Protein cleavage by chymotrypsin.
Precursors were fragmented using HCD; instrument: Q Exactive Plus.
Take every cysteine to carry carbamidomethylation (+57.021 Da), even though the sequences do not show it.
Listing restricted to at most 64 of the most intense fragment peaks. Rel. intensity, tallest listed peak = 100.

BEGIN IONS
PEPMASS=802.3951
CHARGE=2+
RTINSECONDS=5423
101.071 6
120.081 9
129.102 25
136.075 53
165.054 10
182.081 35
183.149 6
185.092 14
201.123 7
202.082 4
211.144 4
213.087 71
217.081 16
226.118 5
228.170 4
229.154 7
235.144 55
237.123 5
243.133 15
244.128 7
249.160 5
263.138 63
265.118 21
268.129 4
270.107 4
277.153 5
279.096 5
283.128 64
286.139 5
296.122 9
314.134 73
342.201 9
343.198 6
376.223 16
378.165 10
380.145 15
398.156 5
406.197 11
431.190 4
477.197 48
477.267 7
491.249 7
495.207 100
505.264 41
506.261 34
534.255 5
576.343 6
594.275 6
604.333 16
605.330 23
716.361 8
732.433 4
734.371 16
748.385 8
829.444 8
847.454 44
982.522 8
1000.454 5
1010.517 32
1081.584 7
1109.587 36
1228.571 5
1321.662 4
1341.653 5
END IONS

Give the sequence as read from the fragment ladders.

Precursor record: m/z 802.3951 | charge 2+ | neutral mass 1602.776 Da.

y ions in order from the C-terminus, measured from water plus a proton (19.018):
y1 182.081: +163.063 = Y
y2 283.128: +101.047 = T
y3 398.156: +115.028 = D
y4 495.207: +97.051 = P
y5 594.275: +99.068 = V
y(n) 1000.454: +406.179 = residues not identified by this step
y(n) 1228.571: +228.117 = a gap that could be D + L/I, or E + V
y(n) 1341.653: +113.082 = L/I
Remainder from the last y ion to MH+: 262.13 = a gap that could be V + Y

b ions, from the N-terminus, starting at a proton (1.007):
b2 263.138: +262.131 = a gap that could be V + Y
b3 376.223: +113.085 = L/I
b4 505.264: +129.041 = E
b5 604.333: +99.069 = V
b6 732.433: +128.100 = K
b7 847.454: +115.021 = D
b8 1010.517: +163.063 = Y
b9 1109.587: +99.070 = V
b11 1321.662: +212.075 = a gap that could be D + P
Last b -> MH+ - H2O (whole peptide): 264.11 = a gap that could be T + Y

Together the steps give (262.131 Da)LEVKDYVPDTY, with each open stretch written as its mass. Each L may be isoleucine.

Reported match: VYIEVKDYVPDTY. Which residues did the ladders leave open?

262.131 = VY (calculated 262.132)
Peptide mass: 1602.782 Da (calculated).

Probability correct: 99%
Peak assignments:
* 136.075 = imm. Y
* 182.081 = y1
* 185.092 = int. PD-28
* 213.087 = int. PD
* 217.081 = int. DT
* 228.170 = int. VK
* 235.144 = a2
* 243.133 = int. IE
* 244.128 = int. KD
* 249.160 = int. YI-28
* 263.138 = b2
* 265.118 = y2-18
* 277.153 = int. YI
* 279.096 = int. DY
* 283.128 = y2
* 296.122 = int. PDT-18
* 314.134 = int. PDT
* 342.201 = int. IEV
* 343.198 = int. VKD
* 376.223 = b3
* 378.165 = int. DYV
* 380.145 = y3-18
* 398.156 = y3
* 406.197 = int. YIE
* 477.197 = y4-18
* 477.267 = a4
* 495.207 = y4
* 505.264 = b4
* 506.261 = int. VKDY
* 594.275 = y5
* 604.333 = b5
* 732.433 = b6
* 829.444 = b7-18
* 847.454 = b7
* 982.522 = a8
* 1000.454 = y8
* 1010.517 = b8
* 1081.584 = a9
* 1109.587 = b9
* 1228.571 = y10
* 1321.662 = b11
* 1341.653 = y11